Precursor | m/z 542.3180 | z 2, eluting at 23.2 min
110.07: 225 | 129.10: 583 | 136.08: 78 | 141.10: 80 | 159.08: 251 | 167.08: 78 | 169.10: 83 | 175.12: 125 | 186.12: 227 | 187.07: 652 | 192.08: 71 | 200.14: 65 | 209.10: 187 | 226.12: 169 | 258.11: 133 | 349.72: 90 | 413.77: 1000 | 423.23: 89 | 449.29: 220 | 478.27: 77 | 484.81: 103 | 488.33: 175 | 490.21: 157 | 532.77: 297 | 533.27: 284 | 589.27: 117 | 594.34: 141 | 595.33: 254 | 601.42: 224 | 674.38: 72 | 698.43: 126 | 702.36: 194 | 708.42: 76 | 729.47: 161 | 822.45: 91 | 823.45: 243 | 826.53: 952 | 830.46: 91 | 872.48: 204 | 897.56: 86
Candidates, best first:
* DAAPQLGKRK	firm
Elemental formula: C46H82N16O14 | Theoretical neutral mass: 1082.6196 Da | Intensity explained: 60% | Backbone bonds with an ion: 6 of 9 | Protein: m7GpppX diphosphatase (DCPS, Q96C86) | Protein positions: 3-12 | Taxon: Homo sapiens | Neutral mass: 1082.621 Da | Order not fixed by the main ion series: G7-K10
Ion assignments:
y1-H2O	129.10
int AP-CO	141.10
a2	159.08
int AP	169.10
int GK	186.12
b2	187.07
int PQ	226.12
b3	258.11
y7²⁺	413.77
y8²⁺	449.29
y9²⁺	484.81
y4	488.33
y5	601.42
y6	729.47
y7	826.53
y8	897.56

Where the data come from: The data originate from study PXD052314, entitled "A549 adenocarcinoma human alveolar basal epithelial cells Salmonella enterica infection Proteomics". The study's record names Escherichia coli and Homo sapiens. Sample conditions: strain: A549; material: cells. The peptides were measured without protease digestion. Instrument: Orbitrap Exploris 480 (fragmentation by HCD).